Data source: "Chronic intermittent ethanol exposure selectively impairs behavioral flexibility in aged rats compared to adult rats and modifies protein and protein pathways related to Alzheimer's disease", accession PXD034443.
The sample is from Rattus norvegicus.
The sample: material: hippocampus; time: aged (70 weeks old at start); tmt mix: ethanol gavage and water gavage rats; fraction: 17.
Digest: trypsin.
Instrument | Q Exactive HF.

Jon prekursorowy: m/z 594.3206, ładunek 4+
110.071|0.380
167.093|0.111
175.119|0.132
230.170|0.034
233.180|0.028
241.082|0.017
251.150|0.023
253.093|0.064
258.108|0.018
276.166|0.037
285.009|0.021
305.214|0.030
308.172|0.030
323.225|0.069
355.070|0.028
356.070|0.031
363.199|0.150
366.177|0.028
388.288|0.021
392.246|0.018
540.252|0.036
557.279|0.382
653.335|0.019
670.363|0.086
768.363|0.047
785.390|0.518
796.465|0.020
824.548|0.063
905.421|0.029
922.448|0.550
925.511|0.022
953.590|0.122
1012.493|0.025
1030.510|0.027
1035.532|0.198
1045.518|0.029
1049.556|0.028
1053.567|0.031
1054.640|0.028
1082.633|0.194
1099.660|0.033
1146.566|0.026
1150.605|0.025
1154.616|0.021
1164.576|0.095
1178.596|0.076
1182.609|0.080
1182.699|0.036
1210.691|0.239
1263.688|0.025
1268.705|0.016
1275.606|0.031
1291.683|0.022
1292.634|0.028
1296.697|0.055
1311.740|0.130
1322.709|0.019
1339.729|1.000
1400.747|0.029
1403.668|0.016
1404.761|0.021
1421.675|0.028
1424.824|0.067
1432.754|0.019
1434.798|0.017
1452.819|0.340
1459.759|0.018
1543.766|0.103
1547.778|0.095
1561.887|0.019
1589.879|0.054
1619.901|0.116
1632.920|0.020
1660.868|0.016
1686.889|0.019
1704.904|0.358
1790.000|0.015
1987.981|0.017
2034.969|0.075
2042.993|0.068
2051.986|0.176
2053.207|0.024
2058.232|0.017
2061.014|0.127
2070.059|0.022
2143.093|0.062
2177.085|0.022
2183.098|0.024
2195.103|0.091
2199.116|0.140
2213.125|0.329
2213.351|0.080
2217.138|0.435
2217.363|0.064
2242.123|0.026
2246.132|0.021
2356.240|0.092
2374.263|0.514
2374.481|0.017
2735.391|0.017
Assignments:
- Imm-H, 110.071
- y1, 175.119
- internal LH, 251.150
- internal HD, 253.093
- internal EQ, 258.108
- y2, 276.166
- tag ion, 305.214
- internal IH[+57.0215], 308.172
- y3, 363.199
- internal LHD, 366.177
- b1, 392.246
- y4-NH3, 540.252
- y4, 557.279
- y5-NH3, 653.335
- y5, 670.363
- y6-NH3, 768.363
- y6, 785.390
- b2, 824.548
- y7-NH3, 905.421
- y7, 922.448
- b3, 953.590
- y8, 1035.532
- a4, 1054.640
- b4, 1082.633
- y9-H2O, 1146.566
- y9, 1164.576
- a5, 1182.699
- b5, 1210.691
- y10-NH3, 1275.606
- y10, 1292.634
- a6, 1311.740
- b6-NH3, 1322.709
- b6, 1339.729
- y11-H2O, 1403.668
- y11, 1421.675
- a7, 1424.824
- b7-H2O, 1434.798
- b7, 1452.819
- a8, 1561.887
- b8, 1589.879
- b9-H2O, 1686.889
- b9, 1704.904
- p, 2374.263
Shortlist:
#1 [+304.2071]-SK[+304.2071]EEQELHDIH[+57.0215]STR [high, 90%]
Molecular formula: C88[13C]14H166N26[15N]4O34; Theoretical neutral mass: 2373.2534 Da; Error: -0.0 ppm; Share of listed intensity explained: 65%; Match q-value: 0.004; Protein match: Neuronal membrane glycoprotein M6-a (Gpm6a, Q812E9); Position in protein: 256-269; Protein's organism: Rattus norvegicus; Measured neutral mass: 2373.253 Da